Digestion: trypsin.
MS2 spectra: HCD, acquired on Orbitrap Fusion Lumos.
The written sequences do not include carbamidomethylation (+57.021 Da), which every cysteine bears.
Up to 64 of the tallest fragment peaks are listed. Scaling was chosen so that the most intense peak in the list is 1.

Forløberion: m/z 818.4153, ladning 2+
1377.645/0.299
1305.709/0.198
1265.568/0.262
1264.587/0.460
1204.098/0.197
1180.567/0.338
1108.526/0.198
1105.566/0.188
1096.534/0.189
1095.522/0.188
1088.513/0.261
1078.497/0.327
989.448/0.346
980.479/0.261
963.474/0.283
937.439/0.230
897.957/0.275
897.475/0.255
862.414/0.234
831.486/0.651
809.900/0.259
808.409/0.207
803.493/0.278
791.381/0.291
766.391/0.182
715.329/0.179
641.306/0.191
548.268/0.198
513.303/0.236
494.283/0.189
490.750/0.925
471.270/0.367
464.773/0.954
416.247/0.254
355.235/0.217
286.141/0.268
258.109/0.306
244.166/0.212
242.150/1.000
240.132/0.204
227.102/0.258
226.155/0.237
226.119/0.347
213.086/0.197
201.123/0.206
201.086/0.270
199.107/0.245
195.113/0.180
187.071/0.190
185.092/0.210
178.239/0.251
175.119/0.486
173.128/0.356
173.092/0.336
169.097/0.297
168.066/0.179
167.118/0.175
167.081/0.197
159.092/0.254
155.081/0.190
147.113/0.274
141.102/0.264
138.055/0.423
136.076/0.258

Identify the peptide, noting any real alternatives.
LQIWDTAGQERYR
Certainty: 90%
Lower-ranked matches: LQLWDTAGQERYR (confidence 10%)
The I/L forms fit the peaks equally well.

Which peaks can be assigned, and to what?
175.119 = y1 +R; 494.283 = y3 +RY; 808.409 = y6 +GQE; 980.479 = y8 +TA; 490.750 = y8^2; 1095.522 = y9 +D; 548.268 = y9^2; 641.306 = y10^2 +W; 242.150 = b2 +LQ; 355.235 = b3 +I; 791.381 = y6-NH3; 862.414 = y7-NH3; 963.474 = y8-NH3; 1078.497 = y9-NH3; 1264.587 = y10-NH3; 1377.645 = y11-NH3; 809.900 = p-NH3^2; 136.076 = imm(Y); 159.092 = imm(W); 1096.534 = y9 13C